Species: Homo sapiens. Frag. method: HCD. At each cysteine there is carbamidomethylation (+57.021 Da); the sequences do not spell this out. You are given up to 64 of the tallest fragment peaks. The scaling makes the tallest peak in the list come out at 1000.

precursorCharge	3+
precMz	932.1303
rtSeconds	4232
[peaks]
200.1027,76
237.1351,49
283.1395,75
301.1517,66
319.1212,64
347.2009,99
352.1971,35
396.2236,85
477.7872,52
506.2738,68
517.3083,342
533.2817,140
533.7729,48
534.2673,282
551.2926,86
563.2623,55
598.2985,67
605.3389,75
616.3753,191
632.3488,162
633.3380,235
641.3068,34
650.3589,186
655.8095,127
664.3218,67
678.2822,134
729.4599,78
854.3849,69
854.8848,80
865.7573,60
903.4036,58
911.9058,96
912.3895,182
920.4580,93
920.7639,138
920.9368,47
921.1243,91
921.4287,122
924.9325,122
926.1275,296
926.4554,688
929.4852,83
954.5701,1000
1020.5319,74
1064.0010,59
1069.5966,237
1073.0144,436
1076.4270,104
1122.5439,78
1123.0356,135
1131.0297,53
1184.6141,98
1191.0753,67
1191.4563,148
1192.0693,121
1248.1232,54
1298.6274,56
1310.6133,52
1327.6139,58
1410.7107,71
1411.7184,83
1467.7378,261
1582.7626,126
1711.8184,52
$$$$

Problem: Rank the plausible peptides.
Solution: QATIHVPAQHEDGPEDDPQLVGITAR - 0.99

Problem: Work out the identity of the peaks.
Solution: b2 200.1027, int(HV) 237.1351, b3-H2O 283.1395, b3 301.1517, y3 347.2009, int(TIH) 352.1971, b4-H2O 396.2236, y9++ 477.7872, y5 517.3083, b5-H2O 533.2817, b10-NH3++ 533.7729, b5-NH3 534.2673, b5 551.2926, b11-NH3++ 598.2985, y6 616.3753, b6-H2O 632.3488, b6-NH3 633.3380, b6 650.3589, b12-NH3++ 655.8095, b12++ 664.3218, int(PAQHED) 678.2822, y7 729.4599, b16-H2O++ 854.3849, b16-NH3++ 854.8848, y24+++ 865.7573, b17-H2O++ 911.9058, b17-NH3++ 912.3895, y17++ 924.9325, parent-H2O+++ 926.1275, parent-NH3+++ 926.4554, b9-NH3 929.4852, y9 954.5701, y20-H2O++ 1064.0010, y10 1069.5966, y20++ 1073.0144, y21++ 1122.5439, y21++ isotope 1123.0356, b21-NH3++ 1131.0297, y11 1184.6141, y22++ 1191.0753, y13 1410.7107, y13 isotope 1411.7184, y14 1467.7378, y15 1582.7626, y16 1711.8184